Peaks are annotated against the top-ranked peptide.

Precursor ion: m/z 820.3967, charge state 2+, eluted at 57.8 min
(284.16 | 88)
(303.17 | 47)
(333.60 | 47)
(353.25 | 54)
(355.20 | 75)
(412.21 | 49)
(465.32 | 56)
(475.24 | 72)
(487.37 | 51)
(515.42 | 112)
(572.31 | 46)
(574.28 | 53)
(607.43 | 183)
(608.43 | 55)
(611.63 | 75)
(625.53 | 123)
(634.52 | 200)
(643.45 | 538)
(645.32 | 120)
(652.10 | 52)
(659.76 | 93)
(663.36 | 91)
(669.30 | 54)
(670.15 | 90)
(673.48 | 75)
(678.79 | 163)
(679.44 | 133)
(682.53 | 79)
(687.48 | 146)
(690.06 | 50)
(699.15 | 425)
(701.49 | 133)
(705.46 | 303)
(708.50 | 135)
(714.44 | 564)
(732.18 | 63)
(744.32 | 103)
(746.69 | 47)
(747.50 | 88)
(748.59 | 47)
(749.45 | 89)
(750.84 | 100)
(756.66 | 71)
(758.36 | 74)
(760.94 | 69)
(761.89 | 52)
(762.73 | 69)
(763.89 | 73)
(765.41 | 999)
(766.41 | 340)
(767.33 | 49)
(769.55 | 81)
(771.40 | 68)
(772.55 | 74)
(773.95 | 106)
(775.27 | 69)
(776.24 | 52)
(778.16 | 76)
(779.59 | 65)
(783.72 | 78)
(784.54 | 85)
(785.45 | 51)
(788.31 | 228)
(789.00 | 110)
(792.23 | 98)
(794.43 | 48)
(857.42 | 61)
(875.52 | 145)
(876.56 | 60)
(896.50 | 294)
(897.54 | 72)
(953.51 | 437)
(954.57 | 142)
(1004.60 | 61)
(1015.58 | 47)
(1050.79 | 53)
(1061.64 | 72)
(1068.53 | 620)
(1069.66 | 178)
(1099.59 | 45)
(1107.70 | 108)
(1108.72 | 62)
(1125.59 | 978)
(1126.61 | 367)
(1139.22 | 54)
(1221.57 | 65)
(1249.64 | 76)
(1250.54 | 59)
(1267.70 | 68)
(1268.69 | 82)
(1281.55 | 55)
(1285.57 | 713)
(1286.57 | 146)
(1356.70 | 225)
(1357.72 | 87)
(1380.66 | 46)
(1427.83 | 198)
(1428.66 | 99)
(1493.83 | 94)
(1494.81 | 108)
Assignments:
y7: 765.41
y11: 1125.59
y12: 1285.57
y10: 1068.53
y14²⁺: 714.44
y12²⁺: 643.45
y9: 953.51
y11+i: 1126.61
y7+i: 766.41
y14-H2O²⁺: 705.46
y8: 896.50
y13: 1356.70
y14: 1427.83
y5: 607.43
y10+i: 1069.66
y13²⁺: 678.79
y12+i: 1286.57
b7: 687.48
b9: 875.52
y9+i: 954.57
y6: 708.50
b5: 515.42
b15+i: 1494.81
b8: 744.32
y14+i: 1428.66
b15: 1493.83
b3: 284.16
y7-H2O: 747.50
y13+i: 1357.72
y12-NH3: 1268.69
b13-H2O: 1249.64
b4: 355.20
y15²⁺: 763.89
y8+i: 897.54
b9-H2O: 857.42
b9+i: 876.56
y5+i: 608.43
b7-H2O: 669.30
a5: 487.37
b11-H2O: 1015.58
y7-H2O+i: 748.59
b6: 572.31
b14: 1380.66
Top candidate: IVAAC(cam)GN(deam)GMGTSM(ox)IIK
Conf.: confident, 99%
Modified residues: carbamidomethylation on C5, deamidation on N7 and oxidation on M13
Formula: C67H118N18O23S3
Calculated monoisotopic mass: 1638.7779 Da
Bonds covered: 13 of 15
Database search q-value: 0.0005
From protein: Pentitol phosphotransferase enzyme II, B component (sgaB, Q600R7)
Residues: 5-20
Taxon: Mesomycoplasma hyopneumoniae
Residues the ladder does not order: S12-I14

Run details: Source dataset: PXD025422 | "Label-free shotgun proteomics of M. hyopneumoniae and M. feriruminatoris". Species listed for the study: Mesomycoplasma hyopneumoniae 232 and Mycoplasma feriruminatoris. The sample: strain: 232; material: cells; medium: Hayflick medium without glucose with 0.5% sodium pyruvate; time: 48 h growth. The sample was digested using trypsin. The measurements used LTQ Orbitrap Velos as the mass spectrometer and CID for fragmentation. Expect fragment mass errors of up to 0.5 m/z.